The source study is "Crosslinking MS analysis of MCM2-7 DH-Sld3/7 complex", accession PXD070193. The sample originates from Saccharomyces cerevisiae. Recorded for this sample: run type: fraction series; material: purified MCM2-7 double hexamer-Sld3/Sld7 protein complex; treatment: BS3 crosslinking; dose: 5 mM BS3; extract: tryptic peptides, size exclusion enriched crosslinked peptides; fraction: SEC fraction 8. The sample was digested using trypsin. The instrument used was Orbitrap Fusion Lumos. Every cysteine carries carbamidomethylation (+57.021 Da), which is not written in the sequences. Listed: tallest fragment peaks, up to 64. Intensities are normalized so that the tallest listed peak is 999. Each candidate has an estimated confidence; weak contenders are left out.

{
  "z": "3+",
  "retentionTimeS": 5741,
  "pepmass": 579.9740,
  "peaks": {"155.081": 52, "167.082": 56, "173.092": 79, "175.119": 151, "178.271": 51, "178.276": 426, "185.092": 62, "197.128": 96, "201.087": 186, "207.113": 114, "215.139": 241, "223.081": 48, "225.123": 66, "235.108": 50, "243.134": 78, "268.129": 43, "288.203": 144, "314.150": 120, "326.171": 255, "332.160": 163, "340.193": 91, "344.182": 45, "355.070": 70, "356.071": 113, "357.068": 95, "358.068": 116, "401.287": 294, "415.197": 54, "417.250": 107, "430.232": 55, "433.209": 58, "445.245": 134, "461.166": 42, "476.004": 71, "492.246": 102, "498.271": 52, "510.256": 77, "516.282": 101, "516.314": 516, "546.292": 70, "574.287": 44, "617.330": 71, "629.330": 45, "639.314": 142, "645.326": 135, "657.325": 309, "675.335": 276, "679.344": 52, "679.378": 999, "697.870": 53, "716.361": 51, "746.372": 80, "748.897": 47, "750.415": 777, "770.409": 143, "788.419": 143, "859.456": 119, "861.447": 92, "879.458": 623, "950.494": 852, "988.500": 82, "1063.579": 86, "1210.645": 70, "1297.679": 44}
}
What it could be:
1. EITPSFIAEAYDLLR (99%)
Elemental formula: C80H124N18O25
Monoisotopic mass: 1736.8985 Da
Precursor mass error: +1.0 ppm
Explained intensity: 78%
Source protein: DNA replication licensing factor MCM6 (MCM6, P53091)
Species: Saccharomyces cerevisiae
Measured neutral mass: 1736.900 Da
Peptide ends: one end was not made by the enzyme
Residues the ladder does not order: E1-I2
Ion assignments:
PS-H2O internal	167.082
AE-CO internal	173.092
y1	175.119
PS internal	185.092
AE internal	201.087
SF-CO internal	207.113
a2	215.139
b2-H2O	225.123
SF internal	235.108
b2	243.134
y2	288.203
PSF-H2O internal	314.150
b3-H2O	326.171
PSF internal	332.160
y5^2	340.193
b3	344.182
y3	401.287
TPSF internal	433.209
PSFI internal	445.245
b5-H2O	510.256
PSFIA internal	516.282
y4	516.314
PSFIAE internal	645.326
b6-H2O	657.325
b6	675.335
y5	679.378
y12^2	697.870
y6	750.415
b7-H2O	770.409
b7	788.419
b8	859.456
y7-H2O	861.447
y7	879.458
y8	950.494
b9	988.500
y9	1063.579
y10	1210.645
y11	1297.679